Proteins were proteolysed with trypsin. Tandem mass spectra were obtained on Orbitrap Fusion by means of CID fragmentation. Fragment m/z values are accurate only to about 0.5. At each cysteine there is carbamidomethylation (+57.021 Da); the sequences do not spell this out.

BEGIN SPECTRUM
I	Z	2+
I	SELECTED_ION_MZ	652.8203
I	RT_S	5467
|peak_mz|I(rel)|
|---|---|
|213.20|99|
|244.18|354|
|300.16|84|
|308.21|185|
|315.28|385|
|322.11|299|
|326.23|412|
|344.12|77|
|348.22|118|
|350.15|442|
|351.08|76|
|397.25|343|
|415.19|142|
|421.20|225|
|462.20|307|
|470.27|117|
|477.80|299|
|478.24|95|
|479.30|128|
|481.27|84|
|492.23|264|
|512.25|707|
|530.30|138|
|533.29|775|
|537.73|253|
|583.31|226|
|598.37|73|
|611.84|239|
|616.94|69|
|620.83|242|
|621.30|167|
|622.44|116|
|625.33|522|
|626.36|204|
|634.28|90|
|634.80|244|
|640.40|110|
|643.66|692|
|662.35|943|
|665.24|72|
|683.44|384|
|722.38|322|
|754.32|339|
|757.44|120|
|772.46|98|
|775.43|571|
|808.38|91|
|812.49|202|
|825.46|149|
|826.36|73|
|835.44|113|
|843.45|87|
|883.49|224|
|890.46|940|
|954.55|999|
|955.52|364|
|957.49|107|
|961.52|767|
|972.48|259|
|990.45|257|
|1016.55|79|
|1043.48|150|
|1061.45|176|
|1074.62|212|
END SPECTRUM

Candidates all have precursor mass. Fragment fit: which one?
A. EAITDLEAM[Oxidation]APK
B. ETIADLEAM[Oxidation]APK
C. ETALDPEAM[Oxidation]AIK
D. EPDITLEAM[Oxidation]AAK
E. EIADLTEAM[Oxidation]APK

ETIADLEAM[Oxidation]APK, option B.

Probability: 0.99
Identified fragments:
mz,ion
213.20,b2-18
244.18,y2
315.28,y3
326.23,b3-18
344.12,b3
397.25,b4-18
415.19,b4
462.20,y4
481.27,y9^2
512.25,b5-18
530.30,b5
533.29,y5
537.73,y10^2
625.33,b6-18
626.36,b6-18 13C
643.66,p-18^2
662.35,y6
757.44,y7-18
772.46,b7
775.43,y7
825.46,b8-18
826.36,b8-18 13C
843.45,b8
890.46,y8
961.52,y9
972.48,b9-18
990.45,b9
1043.48,b10-18
1061.45,b10
1074.62,y10